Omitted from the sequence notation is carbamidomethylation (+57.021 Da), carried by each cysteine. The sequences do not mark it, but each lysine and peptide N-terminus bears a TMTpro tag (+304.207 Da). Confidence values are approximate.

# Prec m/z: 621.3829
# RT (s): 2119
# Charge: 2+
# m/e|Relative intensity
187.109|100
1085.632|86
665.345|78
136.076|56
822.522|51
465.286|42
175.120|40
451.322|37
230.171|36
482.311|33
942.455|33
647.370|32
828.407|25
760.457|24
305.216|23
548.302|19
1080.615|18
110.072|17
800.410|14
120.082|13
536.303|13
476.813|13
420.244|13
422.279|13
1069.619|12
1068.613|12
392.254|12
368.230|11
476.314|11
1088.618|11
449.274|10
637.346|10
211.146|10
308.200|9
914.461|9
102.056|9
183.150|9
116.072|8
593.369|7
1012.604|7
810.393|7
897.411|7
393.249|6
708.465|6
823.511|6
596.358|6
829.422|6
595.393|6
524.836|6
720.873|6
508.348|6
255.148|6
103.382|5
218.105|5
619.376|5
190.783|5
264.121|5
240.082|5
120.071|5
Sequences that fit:
1. DQVLPPLR, very likely
Modifications: only the fixed ones
Formula: C50[13C]7H97N13[15N]2O15
Precursor mass error: +3.9 ppm
Matched intensity: 28%
Backbone bonds with an ion: 5 of 7
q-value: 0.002
Neutral mass: 1240.751 Da
Order taken from the database: P5-L7
Annotated peaks: 175.120 y1 | 482.311 y4 | 595.393 y5 | 822.522 y7 | 420.244 b1 | 548.302 b2 | 647.370 b3 | 760.457 b4 | 368.230 y3-NH3 | 465.286 y4-NH3 | 619.376 a3 | 308.200 LPP internal | 305.216 cleaved tag

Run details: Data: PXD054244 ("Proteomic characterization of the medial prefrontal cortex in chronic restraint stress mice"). Organism: Mus musculus. Conditions of this sample: material: medial prefrontal cortex. Digestion protease: trypsin. MS instrument: Orbitrap Fusion Lumos.